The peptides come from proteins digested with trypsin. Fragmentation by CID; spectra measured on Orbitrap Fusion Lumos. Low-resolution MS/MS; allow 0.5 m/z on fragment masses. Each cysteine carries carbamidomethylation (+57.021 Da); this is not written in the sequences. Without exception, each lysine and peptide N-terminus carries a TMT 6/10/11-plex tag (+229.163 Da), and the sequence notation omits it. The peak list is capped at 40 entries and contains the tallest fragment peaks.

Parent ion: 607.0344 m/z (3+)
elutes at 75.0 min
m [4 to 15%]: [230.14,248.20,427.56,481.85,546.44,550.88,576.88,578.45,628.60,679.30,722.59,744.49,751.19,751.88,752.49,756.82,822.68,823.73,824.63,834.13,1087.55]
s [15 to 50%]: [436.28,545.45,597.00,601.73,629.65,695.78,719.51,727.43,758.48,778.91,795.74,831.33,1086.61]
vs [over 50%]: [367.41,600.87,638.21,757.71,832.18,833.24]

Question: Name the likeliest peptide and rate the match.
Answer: SLDQAINDKK
Est. probability: 0.99

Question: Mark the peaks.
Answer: 367.41 (y2++); 481.85 (y4++); 545.45 (b3+); 546.44 (b3+ M+1); 638.21 (y7++); 695.78 (y8++); 722.59 (b9++); 744.49 (b5+); 751.88 (y9++); 1086.61 (b8+); 1087.55 (b8+ M+1)

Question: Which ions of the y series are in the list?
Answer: y2, y4, y7, y8 and y9.

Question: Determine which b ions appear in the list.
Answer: b3, b5, b8 and b9.